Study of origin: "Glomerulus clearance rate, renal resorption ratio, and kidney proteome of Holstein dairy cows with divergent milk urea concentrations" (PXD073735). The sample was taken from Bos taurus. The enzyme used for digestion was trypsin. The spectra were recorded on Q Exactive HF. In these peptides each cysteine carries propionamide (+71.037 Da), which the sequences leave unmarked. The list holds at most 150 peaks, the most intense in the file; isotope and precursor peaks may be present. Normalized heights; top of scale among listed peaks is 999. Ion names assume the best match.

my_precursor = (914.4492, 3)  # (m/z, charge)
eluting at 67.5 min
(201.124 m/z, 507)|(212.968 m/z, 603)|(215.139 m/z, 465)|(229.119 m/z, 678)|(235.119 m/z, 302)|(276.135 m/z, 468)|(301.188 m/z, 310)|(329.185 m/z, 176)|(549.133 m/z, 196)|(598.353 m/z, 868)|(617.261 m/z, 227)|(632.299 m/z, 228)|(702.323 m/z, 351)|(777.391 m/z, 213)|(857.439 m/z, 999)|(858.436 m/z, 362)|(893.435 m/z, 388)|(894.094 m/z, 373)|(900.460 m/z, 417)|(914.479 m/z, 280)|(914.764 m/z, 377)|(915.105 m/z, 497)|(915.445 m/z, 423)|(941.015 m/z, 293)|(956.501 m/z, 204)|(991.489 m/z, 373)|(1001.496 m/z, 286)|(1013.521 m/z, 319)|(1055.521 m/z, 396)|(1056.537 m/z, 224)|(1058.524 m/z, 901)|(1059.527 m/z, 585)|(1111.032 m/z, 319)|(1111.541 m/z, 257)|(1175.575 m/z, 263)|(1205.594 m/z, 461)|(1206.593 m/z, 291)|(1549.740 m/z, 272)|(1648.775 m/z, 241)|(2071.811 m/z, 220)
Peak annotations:
301.188,y3 +GPK
598.353,y6 +PLS
900.460,y8 +CQ
1001.496,y9 +T
1058.524,y10 +G
1205.594,y11 +F
1549.740,y14 +SQE
1648.775,y15 +V
991.489,y18(2+) +PHV
1055.521,y20(2+) +GA
229.119,b2 +DL
632.299,b5 +FQQ
1111.032,y21-17(2+)
1175.575,b11-17
201.124,a2
235.119,internal PH
276.135,internal FQ
1059.527,y10 13C
1111.541,y21-17(2+) 13C
1206.593,y11 13C
Likeliest peptide: DLFQQGAPHVVSQEFGTCQPLSGPK 0.90
Monoisotopic mass: 2740.3279 Da
Explained intensity: 54%
Bond coverage: 11 of 24
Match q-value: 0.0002
Organism: Bos taurus
Observed mass: 2740.326 Da
Order not shown by the fragments: D1-L2, F3-Q5, G6-A7, P8-V10, S12-E14, C18-Q19, P20-S22, G23-K25